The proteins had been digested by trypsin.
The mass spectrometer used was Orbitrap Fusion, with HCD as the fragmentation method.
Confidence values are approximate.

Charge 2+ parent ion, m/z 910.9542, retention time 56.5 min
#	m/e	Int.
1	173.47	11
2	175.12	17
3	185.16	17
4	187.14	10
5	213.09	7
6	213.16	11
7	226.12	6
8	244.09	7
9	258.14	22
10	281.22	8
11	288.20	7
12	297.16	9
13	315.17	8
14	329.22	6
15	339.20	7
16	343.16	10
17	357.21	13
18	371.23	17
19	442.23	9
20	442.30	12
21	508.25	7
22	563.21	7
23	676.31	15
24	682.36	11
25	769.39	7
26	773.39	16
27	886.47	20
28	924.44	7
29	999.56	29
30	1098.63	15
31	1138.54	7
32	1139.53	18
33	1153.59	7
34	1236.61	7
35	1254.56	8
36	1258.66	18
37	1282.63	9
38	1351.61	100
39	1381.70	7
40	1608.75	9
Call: LVSGLPDTNSSLEAFDR - near certain, 99%
PTMs: none; Theoretical neutral mass: 1819.8952 Da; Precursor error: -0.7 ppm; Bond coverage: 8 of 16; Measured neutral mass: 1819.894 Da; Order taken from the database: L1-V2, S3-G4, T8-N9, S10-E13, A14-D16
Marked peaks: y1 175.12, a2 185.16, internal PD 213.09, b2 213.16, internal SGL 258.14, a4 329.22, b4-H2O 339.20, b4 357.21, y4 508.25, y12++ 676.31, y8 924.44, y10 1139.53, y11 1254.56, y12 1351.61, y15 1608.75
Looks chimeric with: FDDNAC(+57.02)VLLNNAGEIR (2+, m/z 910.93): y2 288.20, b5 563.21, y7 773.39, y8 886.47, y9 999.56, y10 1098.63, y11 1258.66